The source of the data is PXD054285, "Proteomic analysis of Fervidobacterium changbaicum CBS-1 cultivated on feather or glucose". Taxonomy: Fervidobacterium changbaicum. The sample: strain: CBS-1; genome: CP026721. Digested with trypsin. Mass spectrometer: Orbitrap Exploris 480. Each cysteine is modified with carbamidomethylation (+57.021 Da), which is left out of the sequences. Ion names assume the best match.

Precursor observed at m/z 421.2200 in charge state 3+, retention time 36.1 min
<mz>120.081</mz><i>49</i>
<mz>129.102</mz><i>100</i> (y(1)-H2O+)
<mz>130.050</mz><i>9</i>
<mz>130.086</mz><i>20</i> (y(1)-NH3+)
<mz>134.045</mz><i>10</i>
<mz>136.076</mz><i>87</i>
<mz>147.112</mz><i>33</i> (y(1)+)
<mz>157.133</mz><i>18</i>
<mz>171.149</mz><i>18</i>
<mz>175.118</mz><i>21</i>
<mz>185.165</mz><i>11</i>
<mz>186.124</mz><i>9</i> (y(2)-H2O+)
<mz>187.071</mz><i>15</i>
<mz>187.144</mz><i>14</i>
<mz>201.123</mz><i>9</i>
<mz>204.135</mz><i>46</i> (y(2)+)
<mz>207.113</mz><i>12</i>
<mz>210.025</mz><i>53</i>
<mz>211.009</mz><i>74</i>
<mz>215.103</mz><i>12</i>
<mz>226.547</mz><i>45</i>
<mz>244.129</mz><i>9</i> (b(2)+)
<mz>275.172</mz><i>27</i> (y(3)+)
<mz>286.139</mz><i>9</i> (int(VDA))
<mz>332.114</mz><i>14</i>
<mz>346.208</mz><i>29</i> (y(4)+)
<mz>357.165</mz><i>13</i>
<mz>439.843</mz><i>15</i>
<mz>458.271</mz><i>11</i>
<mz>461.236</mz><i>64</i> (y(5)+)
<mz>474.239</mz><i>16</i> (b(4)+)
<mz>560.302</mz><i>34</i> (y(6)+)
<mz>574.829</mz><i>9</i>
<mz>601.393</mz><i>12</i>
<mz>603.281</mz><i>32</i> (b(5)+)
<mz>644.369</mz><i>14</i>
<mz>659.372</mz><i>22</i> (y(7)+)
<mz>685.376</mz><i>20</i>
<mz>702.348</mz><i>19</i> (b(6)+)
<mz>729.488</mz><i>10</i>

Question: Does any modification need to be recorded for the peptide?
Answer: No, there is none to report.

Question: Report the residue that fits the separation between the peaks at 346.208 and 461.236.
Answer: A gap of 115.028 fits aspartate (D), residue mass 115.027.

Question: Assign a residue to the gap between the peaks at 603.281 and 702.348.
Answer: Observed 99.067, residue mass 99.068, matched to valine (V).

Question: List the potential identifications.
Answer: DKMVEVVDAAGK
How sure: firm, 99%

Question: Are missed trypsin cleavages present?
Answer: Yes, 1; the enzyme did not cut after K2.

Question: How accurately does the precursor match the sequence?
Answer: Compared with the calculated m/z (421.2201), the error amounts to -0.2 ppm.

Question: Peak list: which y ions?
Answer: y1, y2, y3, y4, y5, y6 and y7.

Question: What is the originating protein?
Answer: Amidohydrolase (CBS1_09760, A0ABX5QU55), residues 40 to 51.